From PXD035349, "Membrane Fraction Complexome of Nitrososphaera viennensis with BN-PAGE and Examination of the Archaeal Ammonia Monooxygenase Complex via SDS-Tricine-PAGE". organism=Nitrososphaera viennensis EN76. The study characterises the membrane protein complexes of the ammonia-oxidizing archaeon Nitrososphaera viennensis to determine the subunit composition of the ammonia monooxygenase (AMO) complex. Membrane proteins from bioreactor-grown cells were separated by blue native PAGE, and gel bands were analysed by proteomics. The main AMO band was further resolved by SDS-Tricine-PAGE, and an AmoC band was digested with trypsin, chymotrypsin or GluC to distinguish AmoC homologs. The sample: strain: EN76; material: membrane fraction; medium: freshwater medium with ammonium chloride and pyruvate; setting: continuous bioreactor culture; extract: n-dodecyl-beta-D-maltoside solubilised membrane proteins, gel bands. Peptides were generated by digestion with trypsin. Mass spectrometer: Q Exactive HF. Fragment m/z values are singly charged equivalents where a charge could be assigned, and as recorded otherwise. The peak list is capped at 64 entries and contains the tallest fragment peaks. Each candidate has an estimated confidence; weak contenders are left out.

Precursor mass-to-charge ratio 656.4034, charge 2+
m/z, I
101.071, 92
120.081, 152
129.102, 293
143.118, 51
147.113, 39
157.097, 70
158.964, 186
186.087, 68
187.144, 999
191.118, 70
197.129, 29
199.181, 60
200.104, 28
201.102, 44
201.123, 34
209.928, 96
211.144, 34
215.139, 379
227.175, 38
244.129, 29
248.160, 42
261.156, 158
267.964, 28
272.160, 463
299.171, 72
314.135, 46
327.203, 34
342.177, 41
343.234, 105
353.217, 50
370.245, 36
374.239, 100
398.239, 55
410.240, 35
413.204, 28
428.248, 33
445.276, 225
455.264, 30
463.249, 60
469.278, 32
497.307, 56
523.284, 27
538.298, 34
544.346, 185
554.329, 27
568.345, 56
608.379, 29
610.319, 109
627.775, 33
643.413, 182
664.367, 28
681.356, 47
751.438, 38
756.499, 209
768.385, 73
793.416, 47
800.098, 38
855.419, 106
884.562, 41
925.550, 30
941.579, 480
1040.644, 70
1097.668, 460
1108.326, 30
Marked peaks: Imm-Q = 101.071; y1-H2O = 129.102; y1 = 147.113; int. GV = 157.097; int. GQ = 186.087; a2 = 187.144; b2-H2O = 197.129; b2 = 215.139; y2-NH3 = 244.129; y2 = 261.156; b3 = 272.160; int. GQI = 299.171; int. LGVG = 327.203; int. GVGQ = 342.177; b4-H2O = 353.217; y3 = 374.239; int. VGQI = 398.239; b5-H2O = 410.240; b5 = 428.248; y4 = 445.276; b6-H2O = 538.298; y5 = 544.346; y6 = 643.413; b8-NH3 = 751.438; y7 = 756.499; y8 = 884.562; y9 = 941.579; y10 = 1040.644; y11 = 1097.668
Matches:
1. TLGVGQIVVALNK [0.99]
Chemical formula: C59H106N16O17; Precursor mass error: +0.0 ppm; Share of listed intensity explained: 72%; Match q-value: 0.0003; From protein: Elongation factor 1-alpha (ef1a, A0A060HQ54); Location: 144-156; Organism: Nitrososphaera viennensis; Precursor neutral mass: 1310.792 Da